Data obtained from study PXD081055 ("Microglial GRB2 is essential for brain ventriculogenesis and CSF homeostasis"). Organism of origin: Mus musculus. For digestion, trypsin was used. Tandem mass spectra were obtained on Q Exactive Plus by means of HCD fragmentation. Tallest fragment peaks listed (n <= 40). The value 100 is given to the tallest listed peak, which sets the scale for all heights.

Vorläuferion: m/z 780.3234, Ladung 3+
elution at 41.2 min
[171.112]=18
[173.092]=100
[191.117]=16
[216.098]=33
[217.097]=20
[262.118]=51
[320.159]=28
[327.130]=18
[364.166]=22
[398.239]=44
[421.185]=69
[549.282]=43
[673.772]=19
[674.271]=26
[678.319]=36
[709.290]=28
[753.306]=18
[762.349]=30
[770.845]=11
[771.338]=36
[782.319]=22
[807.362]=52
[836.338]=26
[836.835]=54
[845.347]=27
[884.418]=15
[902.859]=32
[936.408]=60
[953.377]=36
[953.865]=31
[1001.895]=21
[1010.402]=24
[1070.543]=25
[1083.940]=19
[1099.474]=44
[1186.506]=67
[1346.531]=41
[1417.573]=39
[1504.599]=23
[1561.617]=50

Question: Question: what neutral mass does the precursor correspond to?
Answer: The expression (m/z − 1.00728) × 3 evaluates to 2337.948 Da.

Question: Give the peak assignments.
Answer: y_3 at 364.17 | y_4 at 421.19 | y_5 at 549.28 | y_6 at 678.32 | y_7 at 807.36 | y_8 at 936.41 | y_9 at 1099.47 | y_10 at 1186.51 | y_11 at 1346.53 | y_11++ at 673.77 | y_12 at 1417.57 | y_12++ at 709.29 | y_13 at 1504.60 | y_14 at 1561.62 | y_15++ at 845.35 | y_16++ at 902.86 | y_17++ at 953.38 | y_18++ at 1010.40 | y_19++ at 1083.94 | b_2 at 173.09 | b_3 at 320.16 | y_15-H2O++ at 836.34 | y_15-NH3++ at 836.84 | y_18-NH3++ at 1001.90 | internal-NT at 216.10 | internal-FN at 262.12 | y_11++ iso1 at 674.27

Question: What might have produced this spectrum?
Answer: TAFNTDQGSAC[Carbamidomethyl]SYEEEKGGC[Carbamidomethyl]K
Estimated probability: 0.99